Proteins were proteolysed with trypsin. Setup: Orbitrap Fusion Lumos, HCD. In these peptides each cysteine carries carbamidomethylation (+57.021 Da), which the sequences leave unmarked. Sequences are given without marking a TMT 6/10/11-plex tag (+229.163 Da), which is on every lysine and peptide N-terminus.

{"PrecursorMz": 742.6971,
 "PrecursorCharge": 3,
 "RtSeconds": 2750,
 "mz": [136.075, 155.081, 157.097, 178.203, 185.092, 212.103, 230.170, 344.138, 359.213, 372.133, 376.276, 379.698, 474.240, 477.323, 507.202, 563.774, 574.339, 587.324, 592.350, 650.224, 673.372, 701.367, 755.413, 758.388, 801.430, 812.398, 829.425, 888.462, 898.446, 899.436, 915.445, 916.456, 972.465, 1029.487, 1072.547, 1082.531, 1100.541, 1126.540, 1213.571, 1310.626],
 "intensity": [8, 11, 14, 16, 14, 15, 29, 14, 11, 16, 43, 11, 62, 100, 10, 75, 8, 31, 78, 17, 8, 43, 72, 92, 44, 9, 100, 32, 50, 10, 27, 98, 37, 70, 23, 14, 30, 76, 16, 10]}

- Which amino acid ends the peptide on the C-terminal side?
  Lysine, symbol K.

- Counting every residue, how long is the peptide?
  Peptide length = 17 residues.

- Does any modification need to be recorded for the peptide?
  No, none to report.

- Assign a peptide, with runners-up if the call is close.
  EDLNGASPSPGGCYDTK
Certainty: very high

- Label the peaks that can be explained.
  {"y1+ +K": 376.276, "y2+ +T": 477.323, "y3+ +D": 592.350, "y4+ +Y": 755.413, "y5+ +C": 915.445, "y6+ +G": 972.465, "y7+ +G": 1029.487, "y8+ +P": 1126.540, "y8++": 563.774, "y9+ +S": 1213.571, "y10+ +P": 1310.626, "b1+ +E": 359.213, "b2+ +D": 474.240, "b3+ +L": 587.324, "b4+ +N": 701.367, "b5+ +G": 758.388, "b6+ +A": 829.425, "b7+ +S": 916.456, "b9+ +PS": 1100.541, "y3-H2O+": 574.339, "b6-NH3+": 812.398, "b7-H2O+": 898.446, "b7-NH3+": 899.436, "b9-H2O+": 1082.531, "a4+": 673.372, "a6+": 801.430, "a7+": 888.462, "a9+": 1072.547, "internal PG": 155.081, "internal SP-CO": 157.097, "internal SP": 185.092, "internal PGG": 212.103, "internal PGGC": 372.133, "internal PGGCYD": 650.224, "imm(Y)": 136.075, "whole tag": 230.170}

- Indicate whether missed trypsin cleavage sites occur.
  Count: 0.

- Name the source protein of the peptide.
  Phospholipase B-like 1 (Plbd1, Q8VCI0), residues 478 to 494.

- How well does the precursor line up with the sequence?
  theoretical_mz=742.6965; error=+0.8 ppm.

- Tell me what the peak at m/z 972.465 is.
  m/z 972.465 corresponds to y6+, i.e. the last 6 residues (GCYDTK), charge 1+.